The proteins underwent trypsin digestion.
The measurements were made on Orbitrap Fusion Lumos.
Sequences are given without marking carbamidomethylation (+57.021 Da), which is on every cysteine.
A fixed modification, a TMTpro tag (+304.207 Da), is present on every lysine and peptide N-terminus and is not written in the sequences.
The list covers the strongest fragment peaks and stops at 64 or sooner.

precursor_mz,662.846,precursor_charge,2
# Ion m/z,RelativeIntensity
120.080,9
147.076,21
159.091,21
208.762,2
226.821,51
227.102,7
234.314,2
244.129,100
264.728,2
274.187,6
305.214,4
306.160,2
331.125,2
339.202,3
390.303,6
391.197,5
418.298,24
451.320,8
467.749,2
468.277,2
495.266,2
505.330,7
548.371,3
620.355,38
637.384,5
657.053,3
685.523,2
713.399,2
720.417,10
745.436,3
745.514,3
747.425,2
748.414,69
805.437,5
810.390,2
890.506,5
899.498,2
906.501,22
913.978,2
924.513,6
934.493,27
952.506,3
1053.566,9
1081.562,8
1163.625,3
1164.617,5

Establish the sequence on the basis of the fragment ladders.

The precursor sits at m/z 662.846 with charge 2+, so the neutral mass is 1323.677 Da.

y series (read from the C-terminus; start 19.018, water plus a proton):
y1 147.076: +128.058 = Q
y2 244.129: +97.053 = P
y3 391.197: +147.068 = F
Difference between MH+ and the last y ion: 933.49 = a gap, left open

In the b series, reading runs from the N-terminus and begins at a proton (1.007):
b1 418.298: +417.291 = L/I with the terminal +304.21
b2 505.330: +87.032 = S
b3 620.355: +115.025 = D
b4 748.414: +128.059 = Q
b5 934.493: +186.079 = W
b6 1081.562: +147.069 = F
Beyond the last b ion, up to the whole peptide (MH+, less water): 225.11 = possibly P + Q (order not shown)

matched_peptide = ISDQWFPQ; calculated_mass = 1323.678 Da. These steps cannot tell L from I.

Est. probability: 0.99
What each peak is:
120.080  immonium F
147.076  y1
159.091  immonium W
227.102  y2-NH3
244.129  y2
305.214  intact tag
331.125  internal-SDQ
390.303  a1
391.197  y3
418.298  b1
505.330  b2
620.355  b3
720.417  a4
748.414  b4
906.501  a5
934.493  b5
1053.566  a6
1081.562  b6